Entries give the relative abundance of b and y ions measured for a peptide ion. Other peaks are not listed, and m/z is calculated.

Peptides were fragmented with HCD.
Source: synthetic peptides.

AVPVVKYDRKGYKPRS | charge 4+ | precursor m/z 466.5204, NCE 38
106.050	26	y1
171.113	52	b2
180.106	4	y3^2
262.151	22	y2
331.198	4	y8^3
359.204	37	y3
418.243	23	y7^2
423.895	3	y10^3
466.593	20	y11^3
487.299	8	y4
496.293	35	y8^2
499.616	19	y12^3
502.293	2	b13^3
532.639	17	y13^3
553.807	12	y9^2
564.990	22	y14^3
635.339	81	y10^2
699.386	90	y11^2
707.383	8	y6
748.920	100	y12^2
798.454	36	y13^2
835.478	6	y7

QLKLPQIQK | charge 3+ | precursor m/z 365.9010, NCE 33
147.113	100	y1
242.150	46	b2
275.171	49	y2
290.694	10	b5^2
307.187	23	y5^2
388.255	74	y3
475.295	5	b8^2
483.329	10	b4
516.314	21	y4
580.382	15	b5
613.367	74	y5
708.440	5	b6
726.451	13	y6

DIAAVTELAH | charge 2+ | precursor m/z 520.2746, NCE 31
156.077	70	y1
227.114	40	y2
229.118	100	b2
300.155	74	b3
335.182	6	y6^2
340.198	21	y3
371.193	33	b4
469.241	14	y4
570.288	55	y5
669.357	39	y6
740.394	33	y7
811.431	64	y8
813.435	7	b8

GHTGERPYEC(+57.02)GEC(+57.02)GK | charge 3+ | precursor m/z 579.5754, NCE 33
147.113	9	y1
195.088	87	b2
204.134	18	y2
296.135	12	b3
364.165	23	y3
493.208	2	y4
514.233	2	b9^2
550.229	7	y5
594.249	2	b10^2
622.759	3	b11^2
628.263	5	y10^2
687.281	4	b12^2
692.785	3	y11^2
710.260	9	y6
721.295	48	y12^2
767.296	2	b13^2
771.819	100	y13^2
795.807	2	b14^2
839.302	3	y7
1099.418	7	y9

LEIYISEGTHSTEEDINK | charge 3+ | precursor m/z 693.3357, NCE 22
243.134	59	b2
261.156	2	y2
356.218	16	b3
374.240	2	y3
519.281	7	b4
615.784	5	y11^2
632.365	4	b5
680.305	6	y12^2
723.821	40	y13^2
780.363	41	y14^2
852.884	3	b15^2
861.894	76	y15^2
909.426	3	b16^2
918.437	100	y16^2
935.432	1	y8
982.958	12	y17^2

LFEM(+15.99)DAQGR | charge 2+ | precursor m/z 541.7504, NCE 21
175.119	3	y1
232.140	27	y2
261.160	70	b2
347.153	1	y6^2
360.199	14	y3
390.202	16	b3
411.674	59	y7^2
431.236	15	y4
485.208	72	y8^2
537.238	10	b4
546.263	26	y5
652.265	7	b5
693.298	35	y6
723.302	3	b6
822.341	100	y7
851.360	7	b7
969.409	12	y8

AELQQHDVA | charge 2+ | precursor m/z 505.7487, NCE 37
189.123	4	y2
201.087	100	b2
314.171	6	b3
349.167	3	y6^2
354.177	1	b6^2
405.709	1	y7^2
411.691	2	b7^2
441.209	38	y4
569.268	8	y5
570.288	3	b5
697.326	7	y6
707.347	1	b6
810.410	16	y7
822.374	11	b7
921.442	3	b8
939.453	2	y8

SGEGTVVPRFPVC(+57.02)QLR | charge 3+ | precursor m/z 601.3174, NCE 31
145.061	13	b2
175.119	4	y1
274.103	6	b3
331.125	2	b4
432.173	1	b5
538.295	2	y8^2
576.292	2	y4
586.821	61	y9^2
636.356	48	y10^2
685.890	54	y11^2
736.414	28	y12^2
764.924	100	y13^2
772.413	4	y6
829.446	19	y14^2
857.956	9	y15^2
919.482	3	y7

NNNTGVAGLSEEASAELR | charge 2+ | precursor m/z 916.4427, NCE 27
175.119	4	y1
229.093	17	b2
288.203	8	y2
343.136	8	b3
417.246	6	y3
444.184	12	b4
488.283	5	y4
501.205	4	b5
575.315	9	y5
600.274	8	b6
646.352	8	y6
671.311	4	b7
728.332	2	b8
745.378	1	y15^2
775.394	10	y7
802.400	4	y16^2
841.416	3	b9
859.421	1	y17^2
904.437	13	y8
991.469	51	y9
1104.553	14	y10
1161.575	76	y11
1232.612	100	y12
1331.680	13	y13
1388.702	39	y14
1489.749	17	y15
1603.792	5	y16

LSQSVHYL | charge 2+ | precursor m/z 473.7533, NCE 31
132.102	16	y1
201.123	37	b2
295.165	18	y2
432.224	100	y3
531.293	15	y4
618.325	32	y5
746.383	24	y6
815.405	10	b7
833.415	76	y7

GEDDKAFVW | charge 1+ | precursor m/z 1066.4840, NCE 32
187.071	18	b2
205.097	5	y1
302.098	11	b3
417.125	27	b4
545.220	28	b5
616.257	100	b6
763.326	73	b7
862.394	62	b8

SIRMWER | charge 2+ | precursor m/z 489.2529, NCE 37
175.119	100	y1
201.123	20	b2
304.162	9	y2
337.676	2	b5^2
357.224	26	b3
389.195	8	y5^2
402.197	1	b6^2
445.737	6	y6^2
488.265	14	b4
490.241	24	y3
621.281	57	y4
674.344	24	b5
803.387	31	b6

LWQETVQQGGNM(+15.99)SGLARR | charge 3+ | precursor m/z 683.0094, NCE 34
175.119	26	y1
300.171	33	b2
428.229	8	b3
489.251	3	y9^2
517.762	8	y10^2
581.791	10	y11^2
645.820	25	y12^2
695.354	20	y13^2
745.878	38	y14^2
810.400	61	y15^2
874.429	100	y16^2
967.469	13	y17^2